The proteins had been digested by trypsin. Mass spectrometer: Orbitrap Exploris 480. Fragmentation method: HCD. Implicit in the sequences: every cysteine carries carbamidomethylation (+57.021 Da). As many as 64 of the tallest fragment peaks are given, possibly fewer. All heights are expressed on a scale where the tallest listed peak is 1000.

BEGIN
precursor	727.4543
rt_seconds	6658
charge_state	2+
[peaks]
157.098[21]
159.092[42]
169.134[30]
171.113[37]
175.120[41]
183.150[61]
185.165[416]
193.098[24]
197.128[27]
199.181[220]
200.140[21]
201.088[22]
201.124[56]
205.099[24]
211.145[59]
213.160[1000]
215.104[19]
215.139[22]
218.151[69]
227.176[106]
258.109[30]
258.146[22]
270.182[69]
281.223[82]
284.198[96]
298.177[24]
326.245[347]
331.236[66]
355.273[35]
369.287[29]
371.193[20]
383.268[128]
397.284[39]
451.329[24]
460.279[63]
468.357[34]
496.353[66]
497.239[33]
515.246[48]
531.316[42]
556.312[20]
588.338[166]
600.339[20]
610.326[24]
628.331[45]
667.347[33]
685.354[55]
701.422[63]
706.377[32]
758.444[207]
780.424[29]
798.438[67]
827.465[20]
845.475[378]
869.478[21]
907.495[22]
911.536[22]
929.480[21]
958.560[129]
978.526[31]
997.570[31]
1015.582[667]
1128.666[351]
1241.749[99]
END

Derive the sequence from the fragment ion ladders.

The uncharged mass of the precursor at m/z 727.4543 (2+) is 1452.894 Da.

Take water plus a proton (19.018) as the start and read the y series from the C-terminus:
y2 218.151: +199.133 = possibly A + K (order not shown)
y3 331.236: +113.085 = L/I
y4 460.279: +129.043 = E
y5 531.316: +71.037 = A
y6 588.338: +57.022 = G
y7 701.422: +113.084 = L/I
y8 758.444: +57.022 = G
y9 845.475: +87.031 = S
y10 958.560: +113.085 = L/I
y11 1015.582: +57.022 = G
y12 1128.666: +113.084 = L/I
y13 1241.749: +113.083 = L/I
Difference between MH+ and the last y ion: 212.15 = possibly L/I + V (order not shown)

b series, reading in from the N-terminus, initial value a proton (1.007):
b2 213.160: +212.153 = possibly L/I + V (order not shown)
b3 326.245: +113.085 = L/I
b5 496.353: +170.108 = possibly A + V, or G + L/I (order not shown)

From these steps alone: [212.153 Da]LLGLSGLGAEL[199.133 Da]. Read L as L or I.

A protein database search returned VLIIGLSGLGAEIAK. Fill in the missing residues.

Gap 212.153 -> VL (212.152)
Gap 199.133 -> AK (199.132)
The whole peptide comes to 1452.892 Da, against 1452.894 measured.

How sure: 0.99
Peaks accounted for:
ion	m/z
b_2	213.160
y_11	1015.582
a_2	185.165
y_9	845.475
y_12	1128.666
b_3	326.245
internal LI-CO	199.181
y_8	758.444
y_6	588.338
y_10	958.560
internal LI	227.176
y_13	1241.749
internal IIG	284.198
y_2	218.151
y_3	331.236
b_5	496.353
y_4	460.279
y_7	701.422
y_2-NH3	201.124
y_5	531.316
internal LIIG	397.284
internal IG	171.113
a_5	468.357
y_11-H2O	997.570
internal GAE	258.109
internal AE	201.088
internal GLS	258.146
y_2-H2O	200.140
y_9-H2O	827.465
internal LGAE	371.193